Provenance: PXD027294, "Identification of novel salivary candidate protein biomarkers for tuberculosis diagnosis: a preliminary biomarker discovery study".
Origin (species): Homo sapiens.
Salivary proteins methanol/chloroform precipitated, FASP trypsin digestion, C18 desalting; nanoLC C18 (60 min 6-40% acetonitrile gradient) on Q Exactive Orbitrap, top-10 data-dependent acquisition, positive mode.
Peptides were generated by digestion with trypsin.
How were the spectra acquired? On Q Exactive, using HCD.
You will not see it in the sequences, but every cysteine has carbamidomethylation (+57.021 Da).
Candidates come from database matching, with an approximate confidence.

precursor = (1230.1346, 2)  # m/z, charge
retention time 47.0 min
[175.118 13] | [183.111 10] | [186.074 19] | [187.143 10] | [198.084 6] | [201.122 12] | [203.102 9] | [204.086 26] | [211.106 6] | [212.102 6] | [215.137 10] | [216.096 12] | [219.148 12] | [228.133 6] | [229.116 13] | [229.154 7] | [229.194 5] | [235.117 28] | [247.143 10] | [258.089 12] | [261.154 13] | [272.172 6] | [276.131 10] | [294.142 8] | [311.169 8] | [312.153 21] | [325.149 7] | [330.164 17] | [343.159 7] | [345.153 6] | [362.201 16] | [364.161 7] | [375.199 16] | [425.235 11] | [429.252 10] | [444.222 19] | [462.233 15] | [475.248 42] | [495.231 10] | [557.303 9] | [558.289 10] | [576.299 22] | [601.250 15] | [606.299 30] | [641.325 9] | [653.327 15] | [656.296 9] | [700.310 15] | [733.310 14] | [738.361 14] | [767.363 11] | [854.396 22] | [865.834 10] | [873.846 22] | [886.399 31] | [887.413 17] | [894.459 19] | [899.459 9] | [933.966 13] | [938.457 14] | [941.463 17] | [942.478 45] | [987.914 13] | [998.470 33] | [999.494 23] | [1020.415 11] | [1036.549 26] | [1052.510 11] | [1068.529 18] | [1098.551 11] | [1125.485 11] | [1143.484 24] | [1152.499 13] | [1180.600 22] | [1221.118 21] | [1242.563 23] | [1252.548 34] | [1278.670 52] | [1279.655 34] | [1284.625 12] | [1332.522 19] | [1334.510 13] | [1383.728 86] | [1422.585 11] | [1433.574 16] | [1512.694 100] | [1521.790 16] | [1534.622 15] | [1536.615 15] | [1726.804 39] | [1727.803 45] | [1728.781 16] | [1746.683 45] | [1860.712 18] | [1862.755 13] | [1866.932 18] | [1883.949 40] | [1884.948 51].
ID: VFQSLPHENKPLTLSNYQTNK picked at isotope +1
ID confidence: good
Backbone bonds with an ion: 12 of 20; Protein: Cystatin-B (CSTB, P04080); Residues: 69-89; Observed mass: 2458.255 Da (M+1 peak)
Assignments: 261.154 is y2 +NK; 362.201 is y3 +T; 653.327 is y5 +YQ; 767.363 is y6 +N; 854.396 is y7 +S; 1068.529 is y9 +TL; 1278.670 is y11 +PL; 1883.949 is y16; 942.478 is y16++; 247.143 is b2 +VF; 375.199 is b3 +Q; 462.233 is b4 +S; 1052.510 is b9; 1180.600 is b10 +K; 1866.932 is y16-NH3; 933.966 is y16-NH3++; 444.222 is b4-H2O; 557.303 is b5-H2O; 558.289 is b5-NH3; 219.148 is a2; 1221.118 is precursor-NH3++; 364.161 is internal-PHE; 606.299 is internal-PHENK; 1884.948 is y16 isotope